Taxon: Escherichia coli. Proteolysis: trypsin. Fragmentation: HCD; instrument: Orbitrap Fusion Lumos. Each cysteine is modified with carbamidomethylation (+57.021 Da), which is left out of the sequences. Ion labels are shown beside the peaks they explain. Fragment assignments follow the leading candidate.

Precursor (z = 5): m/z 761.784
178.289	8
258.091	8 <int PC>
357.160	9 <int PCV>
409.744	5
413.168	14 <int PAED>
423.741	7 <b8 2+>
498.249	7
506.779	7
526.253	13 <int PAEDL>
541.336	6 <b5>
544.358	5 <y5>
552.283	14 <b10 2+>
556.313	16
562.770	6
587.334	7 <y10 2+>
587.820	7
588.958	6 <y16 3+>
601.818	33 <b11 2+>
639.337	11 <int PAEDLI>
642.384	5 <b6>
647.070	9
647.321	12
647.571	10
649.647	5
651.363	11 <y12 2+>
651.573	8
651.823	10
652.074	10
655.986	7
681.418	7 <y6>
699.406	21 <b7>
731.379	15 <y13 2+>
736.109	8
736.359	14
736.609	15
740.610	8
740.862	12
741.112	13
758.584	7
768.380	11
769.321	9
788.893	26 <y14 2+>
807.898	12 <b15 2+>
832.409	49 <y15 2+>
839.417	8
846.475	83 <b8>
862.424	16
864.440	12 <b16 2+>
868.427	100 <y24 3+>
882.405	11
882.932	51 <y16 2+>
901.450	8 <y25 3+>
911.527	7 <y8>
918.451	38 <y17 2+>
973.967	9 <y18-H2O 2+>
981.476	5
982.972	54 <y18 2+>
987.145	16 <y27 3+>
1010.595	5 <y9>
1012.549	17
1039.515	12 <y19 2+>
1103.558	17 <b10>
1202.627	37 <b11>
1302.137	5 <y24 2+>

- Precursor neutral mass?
  Subtract 1.00728 from the m/z and multiply the result by 5: 3803.884 Da.

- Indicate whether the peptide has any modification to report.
  No, nothing to report.

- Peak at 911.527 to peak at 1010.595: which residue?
  They sit 99.068 apart, and that matches valine (V) (residue mass 99.068).

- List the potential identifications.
  KLAEVTGFPCVPAEDLIEATSDCGAYVMVHGALKR - confident

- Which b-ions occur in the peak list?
  b5, b6, b7, b8, b10, b11, b15 and b16.